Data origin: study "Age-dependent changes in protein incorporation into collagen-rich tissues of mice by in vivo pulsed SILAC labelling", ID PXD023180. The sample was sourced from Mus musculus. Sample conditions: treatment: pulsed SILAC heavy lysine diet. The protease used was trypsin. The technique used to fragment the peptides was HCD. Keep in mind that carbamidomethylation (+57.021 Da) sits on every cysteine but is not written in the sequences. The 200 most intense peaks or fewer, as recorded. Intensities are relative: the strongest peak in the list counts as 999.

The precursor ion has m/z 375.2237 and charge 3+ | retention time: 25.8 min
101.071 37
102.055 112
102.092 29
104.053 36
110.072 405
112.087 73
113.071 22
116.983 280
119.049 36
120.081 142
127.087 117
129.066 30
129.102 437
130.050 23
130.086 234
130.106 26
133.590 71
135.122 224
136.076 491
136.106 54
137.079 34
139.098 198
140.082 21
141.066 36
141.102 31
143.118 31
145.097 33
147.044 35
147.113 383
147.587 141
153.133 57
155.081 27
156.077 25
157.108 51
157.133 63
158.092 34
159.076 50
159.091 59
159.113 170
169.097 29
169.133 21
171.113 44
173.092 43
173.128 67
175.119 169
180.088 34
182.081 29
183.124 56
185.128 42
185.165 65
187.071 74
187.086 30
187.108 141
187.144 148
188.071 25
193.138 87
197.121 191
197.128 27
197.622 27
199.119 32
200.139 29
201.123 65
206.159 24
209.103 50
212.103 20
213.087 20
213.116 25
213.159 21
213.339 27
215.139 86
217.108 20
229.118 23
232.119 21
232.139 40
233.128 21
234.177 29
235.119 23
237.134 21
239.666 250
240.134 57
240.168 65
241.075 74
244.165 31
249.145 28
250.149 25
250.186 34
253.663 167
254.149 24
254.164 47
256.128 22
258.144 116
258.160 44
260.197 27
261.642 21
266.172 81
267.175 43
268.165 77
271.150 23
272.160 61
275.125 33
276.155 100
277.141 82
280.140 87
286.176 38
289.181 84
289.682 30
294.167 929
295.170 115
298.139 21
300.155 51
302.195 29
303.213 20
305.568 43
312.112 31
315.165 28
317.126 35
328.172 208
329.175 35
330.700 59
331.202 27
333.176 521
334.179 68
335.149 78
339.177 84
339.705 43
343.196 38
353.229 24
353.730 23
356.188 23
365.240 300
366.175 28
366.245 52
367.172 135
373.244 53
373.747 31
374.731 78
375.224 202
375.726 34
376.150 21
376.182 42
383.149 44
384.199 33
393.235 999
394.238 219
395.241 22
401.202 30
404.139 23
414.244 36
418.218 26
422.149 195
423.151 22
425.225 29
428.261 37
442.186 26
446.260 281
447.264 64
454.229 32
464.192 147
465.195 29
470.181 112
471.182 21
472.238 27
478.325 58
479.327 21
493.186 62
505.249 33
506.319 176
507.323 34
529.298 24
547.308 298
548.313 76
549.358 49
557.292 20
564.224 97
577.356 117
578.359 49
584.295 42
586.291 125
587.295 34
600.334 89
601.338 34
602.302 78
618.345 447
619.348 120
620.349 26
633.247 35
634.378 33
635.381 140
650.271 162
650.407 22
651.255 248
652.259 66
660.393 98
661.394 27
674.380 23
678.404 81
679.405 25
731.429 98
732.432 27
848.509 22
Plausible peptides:
1. RHVLATLGEK: 99%
Chemical formula: C49H86N16O14
Theoretical neutral mass: 1122.6509 Da
Explained intensity: 57%
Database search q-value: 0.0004
Neutral mass: 1122.649 Da
Cleavage: one end was not made by the enzyme
Residues whose order the peaks leave open: R1-H2
Peak annotations: Imm-E at 102.055 | Imm-H at 110.072 | Imm-R-NH3 at 112.087 | y1-H2O at 129.102 | y1-NH3 at 130.086 | y1-H2O iso1 at 130.106 | int(LG-CO) at 143.118 | int(AT-CO) at 145.097 | y1 at 147.113 | b2²⁺ at 147.587 | int(AT-H2O) at 155.081 | int(LA-CO) at 157.133 | int(GE-CO) at 159.076 | int(LG) at 171.113 | int(AT) at 173.092 | int(LA) at 185.128 | int(VL-CO) at 185.165 | int(GE) at 187.071 | int(TL-CO) at 187.144 | b3²⁺ at 197.121 | int(TL-H2O) at 197.128 | b3²⁺ iso1 at 197.622 | int(VL) at 213.159 | int(TL) at 215.139 | int(HV) at 237.134 | b4²⁺ at 253.663 | int(TLG-H2O) at 254.149 | b4²⁺ iso1 at 254.164 | y2-H2O at 258.144 | a2 at 266.172 | int(LAT-H2O) at 268.165 | int(TLG) at 272.160 | y2 at 276.155 | b2-NH3 at 277.141 | int(LAT) at 286.176 | b5²⁺ at 289.181 | b5²⁺ iso1 at 289.682 | b2 at 294.167 | b2 iso1 at 295.170 | int(LGE) at 300.155 | y3-H2O at 315.165 | b6-H2O²⁺ at 330.700 | b6-H2O²⁺ iso1 at 331.202 | y3 at 333.176 | y3 iso1 at 334.179 | b6²⁺ at 339.705 | int(ATLG) at 343.196 | a3 at 365.240 | a3 iso1 at 366.245 | precursor³⁺ at 375.224 | b3 at 393.235 | b3 iso1 at 394.238 | b3 iso2 at 395.241 | int(TLGE) at 401.202 | y4 at 446.260 | y4 iso1 at 447.264 | a4 at 478.325 | a4 iso1 at 479.327 | b4 at 506.319 | b4 iso1 at 507.323 | y5-H2O at 529.298 | y5 at 547.308 | y5 iso1 at 548.313 | a5 at 549.358 | b5 at 577.356 | b5 iso1 at 578.359 | y6-H2O at 600.334 | y6-H2O iso1 at 601.338 | y6 at 618.345 | y6 iso1 at 619.348 | y6 iso2 at 620.349 | a6 at 650.407 | b6-H2O at 660.393 | b6-H2O iso1 at 661.394 | b6 at 678.404 | b6 iso1 at 679.405 | y7 at 731.429 | y7 iso1 at 732.432 | b8 at 848.509